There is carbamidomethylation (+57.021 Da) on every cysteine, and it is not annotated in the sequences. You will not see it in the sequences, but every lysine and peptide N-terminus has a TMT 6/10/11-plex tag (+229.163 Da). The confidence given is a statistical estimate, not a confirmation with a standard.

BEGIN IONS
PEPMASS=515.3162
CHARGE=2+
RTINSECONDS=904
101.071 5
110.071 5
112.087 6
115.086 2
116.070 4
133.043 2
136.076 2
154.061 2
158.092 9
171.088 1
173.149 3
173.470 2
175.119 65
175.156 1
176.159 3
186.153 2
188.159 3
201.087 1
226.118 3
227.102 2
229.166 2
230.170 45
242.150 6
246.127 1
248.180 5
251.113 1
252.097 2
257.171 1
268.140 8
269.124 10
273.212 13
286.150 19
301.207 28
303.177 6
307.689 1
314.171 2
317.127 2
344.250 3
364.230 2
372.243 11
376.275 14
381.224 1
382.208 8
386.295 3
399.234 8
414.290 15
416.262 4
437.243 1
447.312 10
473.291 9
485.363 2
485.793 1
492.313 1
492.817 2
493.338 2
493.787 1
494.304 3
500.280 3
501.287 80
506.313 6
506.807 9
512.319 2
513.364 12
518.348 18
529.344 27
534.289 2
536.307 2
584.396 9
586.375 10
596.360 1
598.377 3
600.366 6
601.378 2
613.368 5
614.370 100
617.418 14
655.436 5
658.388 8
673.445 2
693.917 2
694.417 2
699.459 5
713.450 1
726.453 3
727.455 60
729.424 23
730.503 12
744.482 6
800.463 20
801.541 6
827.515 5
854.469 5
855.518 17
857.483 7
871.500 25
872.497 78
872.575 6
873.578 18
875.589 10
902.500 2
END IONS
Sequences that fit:
  AAEILQR (near certain)
Modified residues: only the fixed ones | Elemental formula: C42[13C]4H81N12[15N]O13 | Monoisotopic mass: 1028.6181 Da | Protein match: Transaldolase (CTHT_0013420, G0S1F6) | Location: 139-145 | Protein's organism: Chaetomium thermophilum | Residues the ladder does not order: none
Interpreted peaks: imm Q = 101.071, imm R-NH3 = 112.087, y1-NH3+ = 158.092, y1+ = 175.119, internal-AE = 201.087, intact tag = 230.170, internal-LQ = 242.150, a1+ = 273.212, y2-NH3+ = 286.150, b1+ = 301.207, y2+ = 303.177, internal-AEI = 314.171, a2+ = 344.250, b2+ = 372.243, y3-NH3+ = 399.234, y3+ = 416.262, a3+ = 473.291, b3+ = 501.287, prec-H2O++ = 506.313, prec-NH3++ = 506.807, y4-NH3+ = 512.319, y4+ = 529.344, a4+ = 586.375, b4-H2O+ = 596.360, b4+ = 614.370, y5+ = 658.388, a5+ = 699.459, b5+ = 727.455, y6+ = 729.424, a6+ = 827.515, b6+ = 855.518

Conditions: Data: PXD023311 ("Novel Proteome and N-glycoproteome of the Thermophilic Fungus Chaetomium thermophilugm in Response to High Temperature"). This one is from Thermochaetoides thermophila. Conditions of this sample: strain: CGMCC 3.17990; material: mycelium; medium: CCM medium; time: 3 days growth; temperature: 30, 50 and 55 °C mixed in one TMT set; fraction: 5. The digest was prepared with trypsin. The fragmentation method was HCD, and the measurements were made on Q Exactive Plus.